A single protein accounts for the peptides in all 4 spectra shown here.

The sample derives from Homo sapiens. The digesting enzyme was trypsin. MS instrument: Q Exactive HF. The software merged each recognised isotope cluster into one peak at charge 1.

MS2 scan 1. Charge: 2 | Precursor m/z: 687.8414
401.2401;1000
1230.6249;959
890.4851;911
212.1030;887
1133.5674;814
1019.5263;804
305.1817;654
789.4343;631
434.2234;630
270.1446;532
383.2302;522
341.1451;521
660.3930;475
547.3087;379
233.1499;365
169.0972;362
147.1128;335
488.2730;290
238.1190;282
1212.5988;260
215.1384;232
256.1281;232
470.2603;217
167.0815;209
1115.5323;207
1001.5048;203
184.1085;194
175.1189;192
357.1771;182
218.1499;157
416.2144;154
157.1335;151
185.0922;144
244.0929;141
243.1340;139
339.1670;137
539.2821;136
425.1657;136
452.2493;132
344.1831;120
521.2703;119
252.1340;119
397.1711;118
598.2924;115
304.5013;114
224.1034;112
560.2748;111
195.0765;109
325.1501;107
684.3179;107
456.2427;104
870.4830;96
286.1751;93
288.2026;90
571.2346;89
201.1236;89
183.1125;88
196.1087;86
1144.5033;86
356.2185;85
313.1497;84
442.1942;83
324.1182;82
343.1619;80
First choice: GSPNETELIESAK (confidence 99%)
Fragment ions:
401.2401;1000 (?)
1230.6249;959 (y11)
890.4851;911 (y8)
212.1030;887 (internal-PN)
1133.5674;814 (y10)
1019.5263;804 (y9)
305.1817;654 (y3)
789.4343;631 (y7)
434.2234;630 (y4)
270.1446;532 (?)
383.2302;522 (?)
341.1451;521 (internal-PNE)
660.3930;475 (y6)
547.3087;379 (y5)
233.1499;365 (?)
169.0972;362 (?)
147.1128;335 (y1)
488.2730;290 (?)
238.1190;282 (?)
1212.5988;260 (?)
215.1384;232 (internal-EL-28)
256.1281;232 (?)
470.2603;217 (?)
167.0815;209 (internal-SP-18)
1115.5323;207 (?)
1001.5048;203 (?)
184.1085;194 (internal-PN-28)
175.1189;192 (?)
357.1771;182 (?)
218.1499;157 (y2)
416.2144;154 (y4-18)
157.1335;151 (?)
185.0922;144 (internal-SP)
244.0929;141 (internal-NE)
243.1340;139 (internal-EL)
339.1670;137 (?)
539.2821;136 (?)
425.1657;136 (?)
452.2493;132 (?)
344.1831;120 (internal-TEL)
521.2703;119 (?)
252.1340;119 (?)
397.1711;118 (?)
598.2924;115 (?)
304.5013;114 (?)
224.1034;112 (b3-18)
560.2748;111 (?)
195.0765;109 (?)
325.1501;107 (?)
684.3179;107 (internal-PNETEL)
456.2427;104 (?)
870.4830;96 (?)
286.1751;93 (?)
288.2026;90 (?)
571.2346;89 (internal-PNETE)
201.1236;89 (y2-17)
183.1125;88 (?)
196.1087;86 (?)
1144.5033;86 (?)
356.2185;85 (internal-ELI)
313.1497;84 (?)
442.1942;83 (internal-PNET)
324.1182;82 (?)
343.1619;80 (?)

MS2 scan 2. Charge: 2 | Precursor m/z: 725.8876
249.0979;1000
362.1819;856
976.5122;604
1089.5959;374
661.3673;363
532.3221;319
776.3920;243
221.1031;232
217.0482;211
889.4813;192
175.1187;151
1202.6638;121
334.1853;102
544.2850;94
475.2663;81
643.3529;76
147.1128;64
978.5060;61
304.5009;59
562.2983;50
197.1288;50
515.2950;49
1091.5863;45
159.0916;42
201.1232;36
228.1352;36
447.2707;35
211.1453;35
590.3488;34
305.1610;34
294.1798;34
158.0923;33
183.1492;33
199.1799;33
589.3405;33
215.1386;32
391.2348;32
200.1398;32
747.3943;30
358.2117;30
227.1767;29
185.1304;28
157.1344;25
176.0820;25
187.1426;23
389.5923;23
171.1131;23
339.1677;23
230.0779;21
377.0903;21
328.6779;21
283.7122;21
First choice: [Gln->pyro-Glu]-QHLLSIDEPLFR (confidence 99%)
Fragment ions:
249.0979;1000 (b2)
362.1819;856 (b3)
976.5122;604 (y8)
1089.5959;374 (y9)
661.3673;363 (y5)
532.3221;319 (y4)
776.3920;243 (y6)
221.1031;232 (a2)
217.0482;211 (?)
889.4813;192 (y7)
175.1187;151 (y1)
1202.6638;121 (?)
334.1853;102 (a3)
544.2850;94 (b5-18)
475.2663;81 (b4)
643.3529;76 (y5-18)
147.1128;64 (?)
978.5060;61 (?)
304.5009;59 (?)
562.2983;50 (b5)
197.1288;50 (?)
515.2950;49 (y4-17)
1091.5863;45 (?)
159.0916;42 (?)
201.1232;36 (internal-LS)
228.1352;36 (?)
447.2707;35 (a4)
211.1453;35 (internal-PL)
590.3488;34 (?)
305.1610;34 (y2-17)
294.1798;34 (?)
158.0923;33 (y1-17)
183.1492;33 (internal-PL-28)
199.1799;33 (internal-LL-28)
589.3405;33 (?)
215.1386;32 (?)
391.2348;32 (?)
200.1398;32 (?)
747.3943;30 (?)
358.2117;30 (internal-PLF)
227.1767;29 (internal-LL)
185.1304;28 (?)
157.1344;25 (?)
176.0820;25 (?)
187.1426;23 (?)
389.5923;23 (?)
171.1131;23 (?)
339.1677;23 (?)
230.0779;21 (?)
377.0903;21 (?)
328.6779;21 (?)
283.7122;21 (?)

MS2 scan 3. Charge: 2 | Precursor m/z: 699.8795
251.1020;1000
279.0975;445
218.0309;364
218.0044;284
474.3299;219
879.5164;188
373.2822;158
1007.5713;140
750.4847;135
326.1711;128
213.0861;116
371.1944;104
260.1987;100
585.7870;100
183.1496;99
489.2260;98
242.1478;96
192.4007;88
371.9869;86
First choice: DYIQEYLTLLK (confidence 99%)
Fragment ions:
251.1020;1000 (a2)
279.0975;445 (b2)
218.0309;364 (?)
218.0044;284 (?)
474.3299;219 (y4)
879.5164;188 (y7)
373.2822;158 (y3)
1007.5713;140 (y8)
750.4847;135 (y6)
326.1711;128 (?)
213.0861;116 (?)
371.1944;104 (internal-IQE)
260.1987;100 (y2)
585.7870;100 (?)
183.1496;99 (?)
489.2260;98 (?)
242.1478;96 (?)
192.4007;88 (?)
371.9869;86 (?)

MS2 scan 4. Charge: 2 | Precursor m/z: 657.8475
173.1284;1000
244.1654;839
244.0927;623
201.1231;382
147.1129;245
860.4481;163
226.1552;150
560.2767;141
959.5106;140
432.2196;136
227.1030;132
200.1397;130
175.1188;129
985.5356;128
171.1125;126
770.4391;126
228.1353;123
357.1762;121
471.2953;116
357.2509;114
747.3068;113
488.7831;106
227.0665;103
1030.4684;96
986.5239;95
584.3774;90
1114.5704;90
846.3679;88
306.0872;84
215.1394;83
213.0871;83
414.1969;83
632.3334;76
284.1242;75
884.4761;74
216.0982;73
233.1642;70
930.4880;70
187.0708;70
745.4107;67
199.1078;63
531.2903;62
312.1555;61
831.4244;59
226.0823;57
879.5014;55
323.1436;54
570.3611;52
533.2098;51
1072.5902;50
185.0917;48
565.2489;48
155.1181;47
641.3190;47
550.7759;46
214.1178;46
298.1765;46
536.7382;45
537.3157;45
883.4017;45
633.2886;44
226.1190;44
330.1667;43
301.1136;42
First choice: SLETNGEINLPK (confidence 99%)
Fragment ions:
173.1284;1000 (a2)
244.1654;839 (y2)
244.0927;623 (?)
201.1231;382 (b2)
147.1129;245 (y1)
860.4481;163 (?)
226.1552;150 (y2-18)
560.2767;141 (?)
959.5106;140 (?)
432.2196;136 (?)
227.1030;132 (?)
200.1397;130 (internal-IN-28)
175.1188;129 (?)
985.5356;128 (y9)
171.1125;126 (?)
770.4391;126 (y7)
228.1353;123 (internal-IN)
357.1762;121 (internal-EIN)
471.2953;116 (y4)
357.2509;114 (y3)
747.3068;113 (?)
488.7831;106 (?)
227.0665;103 (?)
1030.4684;96 (?)
986.5239;95 (?)
584.3774;90 (y5)
1114.5704;90 (y10)
846.3679;88 (?)
306.0872;84 (?)
215.1394;83 (?)
213.0871;83 (?)
414.1969;83 (internal-NGEI)
632.3334;76 (?)
284.1242;75 (?)
884.4761;74 (y8)
216.0982;73 (internal-TN)
233.1642;70 (?)
930.4880;70 (?)
187.0708;70 (internal-GE)
745.4107;67 (?)
199.1078;63 (?)
531.2903;62 (?)
312.1555;61 (b3-18)
831.4244;59 (?)
226.0823;57 (?)
879.5014;55 (?)
323.1436;54 (?)
570.3611;52 (?)
533.2098;51 (?)
1072.5902;50 (?)
185.0917;48 (?)
565.2489;48 (?)
155.1181;47 (?)
641.3190;47 (?)
550.7759;46 (?)
214.1178;46 (?)
298.1765;46 (?)
536.7382;45 (?)
537.3157;45 (?)
883.4017;45 (?)
633.2886;44 (?)
226.1190;44 (?)
330.1667;43 (b3)
301.1136;42 (internal-NGE)

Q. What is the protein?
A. E3 ubiquitin-protein ligase RNF213 (RNF213, Q63HN8).